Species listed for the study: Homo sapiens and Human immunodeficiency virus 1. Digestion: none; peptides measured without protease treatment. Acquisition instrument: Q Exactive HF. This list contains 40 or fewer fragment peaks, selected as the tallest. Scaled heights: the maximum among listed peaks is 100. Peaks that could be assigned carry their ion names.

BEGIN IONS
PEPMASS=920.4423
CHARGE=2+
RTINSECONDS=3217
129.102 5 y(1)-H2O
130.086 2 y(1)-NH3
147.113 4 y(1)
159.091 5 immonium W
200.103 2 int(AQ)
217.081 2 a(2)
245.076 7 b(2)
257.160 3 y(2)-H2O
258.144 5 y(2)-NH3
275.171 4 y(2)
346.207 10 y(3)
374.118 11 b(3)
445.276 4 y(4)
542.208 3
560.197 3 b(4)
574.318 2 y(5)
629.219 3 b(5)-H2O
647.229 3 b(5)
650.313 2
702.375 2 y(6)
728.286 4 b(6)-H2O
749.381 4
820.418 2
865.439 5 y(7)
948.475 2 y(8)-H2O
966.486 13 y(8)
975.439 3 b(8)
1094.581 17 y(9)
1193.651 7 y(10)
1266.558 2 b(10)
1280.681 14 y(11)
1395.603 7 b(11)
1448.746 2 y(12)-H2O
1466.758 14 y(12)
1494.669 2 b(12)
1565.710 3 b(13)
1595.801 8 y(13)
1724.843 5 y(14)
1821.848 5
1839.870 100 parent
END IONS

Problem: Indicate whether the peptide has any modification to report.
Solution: None.

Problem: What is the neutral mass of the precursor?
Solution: Take the m/z, subtract 1.00728, multiply what remains by 2, and you get 1838.870 Da.

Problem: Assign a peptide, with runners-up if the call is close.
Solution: DEEWSVKTYQEVAQK [confident, 99%]

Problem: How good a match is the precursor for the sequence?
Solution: The m/z calculates to 920.4416, so the error is +0.8 ppm.

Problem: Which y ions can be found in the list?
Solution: y1, y2, y3, y4, y5, y6, y7, y8, y9, y10, y11, y12, y13 and y14.

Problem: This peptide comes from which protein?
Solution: Adenosine deaminase 2 (ADA2, Q9NZK5, Homo sapiens), residues 261 to 275.